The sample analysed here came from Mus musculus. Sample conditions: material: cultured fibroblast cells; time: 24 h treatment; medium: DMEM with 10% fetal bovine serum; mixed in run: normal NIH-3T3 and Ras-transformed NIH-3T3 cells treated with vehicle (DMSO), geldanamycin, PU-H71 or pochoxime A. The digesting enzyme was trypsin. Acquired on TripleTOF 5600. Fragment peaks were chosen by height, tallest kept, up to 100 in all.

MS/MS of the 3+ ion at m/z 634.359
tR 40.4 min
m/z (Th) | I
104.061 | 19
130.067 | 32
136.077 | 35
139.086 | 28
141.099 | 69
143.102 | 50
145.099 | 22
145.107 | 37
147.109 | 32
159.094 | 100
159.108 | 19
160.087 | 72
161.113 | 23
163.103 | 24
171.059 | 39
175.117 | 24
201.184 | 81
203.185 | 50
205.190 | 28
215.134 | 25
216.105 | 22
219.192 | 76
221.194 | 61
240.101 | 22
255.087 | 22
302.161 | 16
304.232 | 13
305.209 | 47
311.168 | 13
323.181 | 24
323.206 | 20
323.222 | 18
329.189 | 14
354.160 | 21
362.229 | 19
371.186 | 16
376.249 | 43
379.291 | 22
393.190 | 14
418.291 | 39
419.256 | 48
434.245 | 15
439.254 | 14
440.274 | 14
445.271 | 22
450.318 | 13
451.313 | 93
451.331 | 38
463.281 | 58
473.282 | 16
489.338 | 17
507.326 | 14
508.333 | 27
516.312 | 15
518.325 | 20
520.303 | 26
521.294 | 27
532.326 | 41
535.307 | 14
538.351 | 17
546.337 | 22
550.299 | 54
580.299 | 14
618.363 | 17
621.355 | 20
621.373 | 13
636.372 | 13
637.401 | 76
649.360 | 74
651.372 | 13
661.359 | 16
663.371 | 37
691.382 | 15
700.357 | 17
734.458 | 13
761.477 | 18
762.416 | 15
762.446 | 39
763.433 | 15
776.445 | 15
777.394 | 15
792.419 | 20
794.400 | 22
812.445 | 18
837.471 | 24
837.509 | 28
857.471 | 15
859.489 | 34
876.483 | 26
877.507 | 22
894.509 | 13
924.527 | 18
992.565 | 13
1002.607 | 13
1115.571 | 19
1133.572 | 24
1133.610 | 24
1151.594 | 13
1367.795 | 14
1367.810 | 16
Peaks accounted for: y1 +K[iTRAQ8plex] at 451.313, y2 +W at 637.401, y4 +SI at 837.509, y4(2+) at 419.256, b2 +[iTRAQ8plex]-TG at 463.281, b3 +W at 649.360, b4 +I at 762.446, b5 +N at 876.483, b8 +TSS at 1151.594, b2-18 at 445.271, b8-18 at 1133.572, a3 at 621.373, immonium W at 159.094, cleaved tag at 305.209
Proposed peptide: [iTRAQ8plex]-TGWINTSSIWK[iTRAQ8plex], probability 0.99
Modifications: an iTRAQ 8-plex tag on the N-terminus and an iTRAQ 8-plex tag on K11
Elemental formula: C74[13C]14H137N21[15N]2O23
Bond coverage: 8 of 10
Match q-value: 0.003
From protein: Isoleucine--tRNA ligase, mitochondrial (Iars2, Q8BIJ6)
Protein positions: 861-871
Species: Mus musculus
Neutral mass: 1900.055 Da